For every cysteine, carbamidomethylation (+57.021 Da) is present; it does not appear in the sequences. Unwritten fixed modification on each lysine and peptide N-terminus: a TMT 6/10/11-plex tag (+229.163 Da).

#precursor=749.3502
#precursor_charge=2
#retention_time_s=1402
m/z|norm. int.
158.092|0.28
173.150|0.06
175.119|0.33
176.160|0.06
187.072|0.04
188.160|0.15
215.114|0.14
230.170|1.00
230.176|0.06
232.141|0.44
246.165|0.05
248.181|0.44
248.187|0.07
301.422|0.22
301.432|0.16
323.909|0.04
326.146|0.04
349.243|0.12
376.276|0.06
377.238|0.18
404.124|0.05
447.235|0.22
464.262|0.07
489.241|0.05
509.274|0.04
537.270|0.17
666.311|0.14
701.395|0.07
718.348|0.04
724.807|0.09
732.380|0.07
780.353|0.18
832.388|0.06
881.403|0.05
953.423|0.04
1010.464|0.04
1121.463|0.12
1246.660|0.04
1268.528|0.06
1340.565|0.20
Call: FCENTQAGEGR - firm
Error: -1.5 ppm | Matched intensity: 60% | Bond coverage: 8 of 10 | Protein match: Golgi apparatus protein 1 (Glg1, Q61543) | Organism: Mus musculus | Residues the ladder does not order: A7-E9
Ions assigned: 158.092 [y1-NH3] | 175.119 [y1] | 187.072 [internal GE] | 215.114 [y2-NH3] | 230.170 [whole tag] | 232.141 [y2] | 349.243 [a1] | 377.238 [b1] | 404.124 [internal CEN] | 489.241 [y5] | 509.274 [a2] | 537.270 [b2] | 666.311 [b3] | 718.348 [y7] | 780.353 [b4] | 832.388 [y8] | 881.403 [b5] | 1121.463 [y10]

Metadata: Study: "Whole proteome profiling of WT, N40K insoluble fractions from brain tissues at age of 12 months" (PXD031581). In terms of species, the sample is from Mus musculus. Recorded for this sample: run type: fraction series; material: hippocampus; time: 12 months of age; extract: RIPA-insoluble fraction (8 M urea, 2% SDS); tmt mix: wild type and N40K transgenic; fraction: 32. Proteolysis was carried out with trypsin. The instrument in this experiment was Q Exactive HF; ions were fragmented by HCD.